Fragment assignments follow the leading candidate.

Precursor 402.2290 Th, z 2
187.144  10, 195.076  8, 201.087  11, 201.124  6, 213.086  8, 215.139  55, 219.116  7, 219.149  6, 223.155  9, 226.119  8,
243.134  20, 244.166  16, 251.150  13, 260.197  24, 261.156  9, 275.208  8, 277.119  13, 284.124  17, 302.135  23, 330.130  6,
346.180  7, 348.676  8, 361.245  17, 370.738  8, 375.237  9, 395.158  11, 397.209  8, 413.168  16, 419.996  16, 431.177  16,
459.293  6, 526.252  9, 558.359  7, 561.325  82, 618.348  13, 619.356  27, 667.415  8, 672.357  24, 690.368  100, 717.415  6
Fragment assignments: int. EA = 201.09; a2 = 215.14; b2 = 243.13; y2 = 260.20; int. AET-H2O = 284.12; int. AET = 302.14; int. EAE = 330.13; y3 = 361.25; int. EAET = 431.18; b5-H2O = 526.25; y5 = 561.33; y6-H2O = 672.36; y6 = 690.37
Proposed sequence: IEAETIK
Estimated confidence: fairly confident
PTMs: none
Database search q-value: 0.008
Precursor neutral mass: 802.443 Da
Order taken from the database: A3-E4, I6-K7

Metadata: The sample material stems from Saccharomyces cerevisiae. Sample details: material: affinity pull-down eluate. The protease used was trypsin. The mass spectrometer used for acquisition was Orbitrap Fusion Lumos. Processing: isotope clusters collapsed and converted to charge 1; other peaks left as measured.